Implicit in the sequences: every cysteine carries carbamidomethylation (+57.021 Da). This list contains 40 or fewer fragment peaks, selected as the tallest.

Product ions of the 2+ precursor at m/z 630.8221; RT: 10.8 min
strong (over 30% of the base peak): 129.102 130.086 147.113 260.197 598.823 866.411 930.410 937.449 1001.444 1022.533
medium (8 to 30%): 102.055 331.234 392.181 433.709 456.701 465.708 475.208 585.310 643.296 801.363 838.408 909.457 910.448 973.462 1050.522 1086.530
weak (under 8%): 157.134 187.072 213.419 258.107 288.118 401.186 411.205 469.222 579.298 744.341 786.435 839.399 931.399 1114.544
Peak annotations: y1 = 147.113 | y1-17 = 130.086 | y1-18 = 129.102 | b10-64 = 937.449 | b9-64 = 866.411 | b10 = 1001.444 | precursor-64^2+ = 598.823 | y2 = 260.197 | b9 = 930.410 | y3 = 331.234 | b9^2+ = 465.708 | b6 = 643.296 | b4 = 475.208 | b9-18^2+ = 456.701 | b8-18^2+ = 392.181 | Imm-E = 102.055 | b8 = 801.363 | int TGE = 288.118 | b7 = 744.341 | y8 = 786.435 | int GE = 187.072 | int GEA = 258.107 | b6-64 = 579.298 | b8^2+ = 401.186
Best candidate: M(ox)GRNPATGEAIK
Probability: 99%
Modified residues: oxidation on M1; Theoretical neutral mass: 1259.6292 Da; Backbone bonds with an ion: 7 of 11; Precursor neutral mass: 1259.630 Da

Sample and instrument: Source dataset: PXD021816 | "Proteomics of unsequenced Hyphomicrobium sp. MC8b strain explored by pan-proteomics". In terms of species, the sample is from Hyphomicrobium sp. MC8b. Recorded for this sample: strain: MC8b; material: cells; medium: mineral minimal medium; time: exponential phase; genome: PRJEB40967. The protein sample was treated with trypsin for digestion. The measurements were made on Q Exactive HF.